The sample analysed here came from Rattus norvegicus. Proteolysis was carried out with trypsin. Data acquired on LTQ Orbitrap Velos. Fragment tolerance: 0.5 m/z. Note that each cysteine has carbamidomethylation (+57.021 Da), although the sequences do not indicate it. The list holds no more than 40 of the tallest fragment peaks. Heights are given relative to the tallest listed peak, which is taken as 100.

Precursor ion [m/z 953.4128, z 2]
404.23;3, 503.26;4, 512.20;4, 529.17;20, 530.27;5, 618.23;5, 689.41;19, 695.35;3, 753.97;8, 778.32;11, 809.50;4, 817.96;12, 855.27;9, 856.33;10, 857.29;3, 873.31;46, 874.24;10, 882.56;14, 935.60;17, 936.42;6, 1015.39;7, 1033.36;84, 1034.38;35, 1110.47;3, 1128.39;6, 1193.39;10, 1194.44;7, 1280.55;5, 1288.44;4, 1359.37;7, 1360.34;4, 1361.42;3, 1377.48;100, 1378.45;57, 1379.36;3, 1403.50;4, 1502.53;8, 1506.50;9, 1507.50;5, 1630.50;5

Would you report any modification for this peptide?
No, nothing to report.

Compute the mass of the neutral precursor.
Using (m/z − 1.00728) × 2, the mass is 1904.811 Da.

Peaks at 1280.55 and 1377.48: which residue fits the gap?
Gap: 96.93 | Match: proline (P) | Residue mass: 97.05

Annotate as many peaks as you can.
404.23 is y_3 +QTR, 503.26 is y_4 +V, 618.23 is y_5 +D, 778.32 is y_6 +C, 1033.36 is y_9 +PGT, 1193.39 is y_10 +C, 1280.55 is y_11 +S, 1377.48 is y_12 +P, 689.41 is y_12(2+), 1506.50 is y_13 +E, 753.97 is y_13(2+), 817.96 is y_14(2+) +Q, 882.56 is y_15(2+) +E, 529.17 is b_5, 873.31 is b_8 +PSC, 1128.39 is b_11 +PGT, 1288.44 is b_12 +C, 1403.50 is b_13 +D, 1502.53 is b_14 +V, 1630.50 is b_15 +Q, 1015.39 is y_9-H2O, 1359.37 is y_12-H2O, 512.20 is b_5-NH3, 695.35 is b_7-H2O, 855.27 is b_8-H2O, 856.33 is b_8-NH3, 1110.47 is b_11-H2O, 530.27 is b_5 iso1, 857.29 is b_8-NH3 iso1, 874.24 is b_8 iso1, 1034.38 is y_9 iso1, 1194.44 is y_10 iso1, 1360.34 is y_12-H2O iso1, 1378.45 is y_12 iso1, 1507.50 is y_13 iso1

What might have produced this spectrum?
AAEQEPSCPGTCDVQTR, 0.99

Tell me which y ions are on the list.
y3, y4, y5, y6, y9, y10, y11, y12, y13, y14 and y15.

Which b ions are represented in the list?
b5, b8, b11, b12, b13, b14 and b15.

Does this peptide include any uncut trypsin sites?
No missed sites.

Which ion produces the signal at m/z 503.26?
The identity of the m/z 503.26 peak is y_4: the last 4 residues (VQTR), charge 1+.